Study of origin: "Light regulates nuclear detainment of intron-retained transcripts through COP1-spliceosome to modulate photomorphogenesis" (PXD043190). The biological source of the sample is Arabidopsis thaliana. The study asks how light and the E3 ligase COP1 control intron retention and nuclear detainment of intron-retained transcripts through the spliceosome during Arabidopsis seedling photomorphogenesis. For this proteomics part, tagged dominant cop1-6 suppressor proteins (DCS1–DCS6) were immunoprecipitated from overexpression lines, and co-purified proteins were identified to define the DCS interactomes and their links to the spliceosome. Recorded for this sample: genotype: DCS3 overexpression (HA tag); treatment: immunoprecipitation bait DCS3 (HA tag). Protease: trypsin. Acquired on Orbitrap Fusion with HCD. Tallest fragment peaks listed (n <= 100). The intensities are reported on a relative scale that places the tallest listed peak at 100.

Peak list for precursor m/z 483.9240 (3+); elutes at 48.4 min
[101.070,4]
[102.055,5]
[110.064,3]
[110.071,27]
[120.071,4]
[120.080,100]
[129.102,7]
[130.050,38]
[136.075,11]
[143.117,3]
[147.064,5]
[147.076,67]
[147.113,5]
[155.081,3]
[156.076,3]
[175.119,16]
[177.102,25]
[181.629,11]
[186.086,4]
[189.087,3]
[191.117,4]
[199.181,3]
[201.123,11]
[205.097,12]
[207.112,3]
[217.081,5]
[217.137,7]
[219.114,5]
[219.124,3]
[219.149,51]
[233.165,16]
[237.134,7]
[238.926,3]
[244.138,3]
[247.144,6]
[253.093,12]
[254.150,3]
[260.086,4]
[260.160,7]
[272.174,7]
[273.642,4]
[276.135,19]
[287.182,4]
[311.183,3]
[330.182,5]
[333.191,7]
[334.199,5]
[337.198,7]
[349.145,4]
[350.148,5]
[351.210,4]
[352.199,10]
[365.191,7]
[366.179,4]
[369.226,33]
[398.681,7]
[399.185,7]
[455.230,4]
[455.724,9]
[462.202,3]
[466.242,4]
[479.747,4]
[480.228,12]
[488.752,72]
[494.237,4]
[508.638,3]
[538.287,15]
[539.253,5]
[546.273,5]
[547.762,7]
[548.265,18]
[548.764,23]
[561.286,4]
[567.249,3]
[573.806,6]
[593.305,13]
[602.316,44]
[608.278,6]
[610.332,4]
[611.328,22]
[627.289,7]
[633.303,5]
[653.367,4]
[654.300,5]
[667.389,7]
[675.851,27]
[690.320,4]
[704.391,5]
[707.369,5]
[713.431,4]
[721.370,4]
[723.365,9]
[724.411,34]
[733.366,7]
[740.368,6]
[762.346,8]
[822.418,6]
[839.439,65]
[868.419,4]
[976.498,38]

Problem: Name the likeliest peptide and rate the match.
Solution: VFGAVHDLQNPPR, probability 99%

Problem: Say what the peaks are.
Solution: imm(Q) 101.070; imm(H) 110.071; imm(F) 120.080; y1 175.119; int(FG-CO) 177.102; int(FG) 205.097; a2 219.149; int(VH) 237.134; b2 247.144; int(HD) 253.093; y2 272.174; int(FGA) 276.135; y3-NH3 352.199; int(HDL) 366.179; y3 369.226; y4-NH3 466.242; y8-H2O++ 479.747; y8++ 488.752; int(HDLQ) 494.237; y9++ 538.287; y10++ 573.806; y11-H2O++ 593.305; y11++ 602.316; b6 611.328; y12++ 675.851; y6 724.411; y7-NH3 822.418; b8 839.439; y8 976.498